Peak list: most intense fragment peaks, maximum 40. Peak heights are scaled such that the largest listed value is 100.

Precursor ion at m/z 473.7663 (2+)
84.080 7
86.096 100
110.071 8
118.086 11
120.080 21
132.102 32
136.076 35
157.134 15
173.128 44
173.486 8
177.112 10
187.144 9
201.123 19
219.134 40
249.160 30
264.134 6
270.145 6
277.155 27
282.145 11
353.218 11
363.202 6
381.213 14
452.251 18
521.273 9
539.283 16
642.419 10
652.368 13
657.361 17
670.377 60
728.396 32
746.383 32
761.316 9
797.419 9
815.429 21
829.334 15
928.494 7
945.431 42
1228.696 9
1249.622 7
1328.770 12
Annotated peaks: y1 = 132.102; y2 = 219.134; y7 = 670.377; b2 = 277.155; b6 = 657.361; b7 = 728.396; b8 = 815.429; y2-H2O = 201.123; y7-H2O = 652.368; b8-H2O = 797.419; a2 = 249.160; int PPS-H2O = 264.134; int PPS = 282.145; int PPSV = 381.213; int PPSVA = 452.251; int PPSVAS = 539.283; Imm-L/I = 86.096; Imm-Y = 136.076
Suggested sequence: YLPPSVASI
Estimated probability: 0.99
Modified residues: none; Chemical formula: C45H71N9O13; Intensity explained: 62%; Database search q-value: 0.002; Species: Homo sapiens; Observed mass: 945.518 Da

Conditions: Organism of origin: Homo sapiens. Recorded for this sample: run type: fraction series; strain: SK-N-MC expressing HLA-A*02:01; material: cells; health: Ewing sarcoma; treatment: untreated; extract: HLA class I peptides (bb7.2 immunoprecipitation); fraction: 1. No enzymatic digestion preceded the measurement of these peptides. Instrument of acquisition: Orbitrap Fusion.